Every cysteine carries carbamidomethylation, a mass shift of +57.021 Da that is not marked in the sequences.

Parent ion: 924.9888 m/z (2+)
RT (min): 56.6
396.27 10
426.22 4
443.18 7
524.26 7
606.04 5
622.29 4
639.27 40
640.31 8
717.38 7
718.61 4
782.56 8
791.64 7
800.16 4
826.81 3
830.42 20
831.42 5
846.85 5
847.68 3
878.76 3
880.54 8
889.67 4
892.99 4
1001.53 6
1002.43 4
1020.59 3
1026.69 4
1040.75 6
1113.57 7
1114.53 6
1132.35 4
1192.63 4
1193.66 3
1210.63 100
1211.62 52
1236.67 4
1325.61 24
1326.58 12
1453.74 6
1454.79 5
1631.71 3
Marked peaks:
| m/z | ion |
|---|---|
| 717.38 | y6+ |
| 830.42 | y7+ |
| 1113.57 | y10+ |
| 1210.63 | y11+ |
| 606.04 | y11++ |
| 1325.61 | y12+ |
| 1453.74 | y13+ |
| 826.81 | y15++ |
| 396.27 | b4+ |
| 524.26 | b5+ |
| 639.27 | b6+ |
| 1631.71 | b15+ |
| 443.18 | y4-NH3+ |
| 1192.63 | y11-H2O+ |
| 622.29 | b6-NH3+ |
| 1001.53 | b10-H2O+ |
| 640.31 | b6+ isotope |
| 831.42 | y7+ isotope |
| 1211.62 | y11+ isotope |
| 1326.58 | y12+ isotope |
| 1454.79 | y13+ isotope |
Top candidate: (+26.02)-VAAQQDPPSVLQEELAK - 85%
Theoretical neutral mass: 1847.9629 Da
Bonds covered: 8 of 16
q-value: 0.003
Neutral mass: 1847.963 Da

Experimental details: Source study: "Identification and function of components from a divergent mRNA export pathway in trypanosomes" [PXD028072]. The sample comes from Trypanosoma cruzi Dm28c. Sample conditions: strain: Dm28c; treatment: pull-down bait TcSub2. The enzyme used for digestion was trypsin. The instrument in this experiment was LTQ Orbitrap XL ETD. Fragment masses are of low resolution, good to about 0.5 m/z.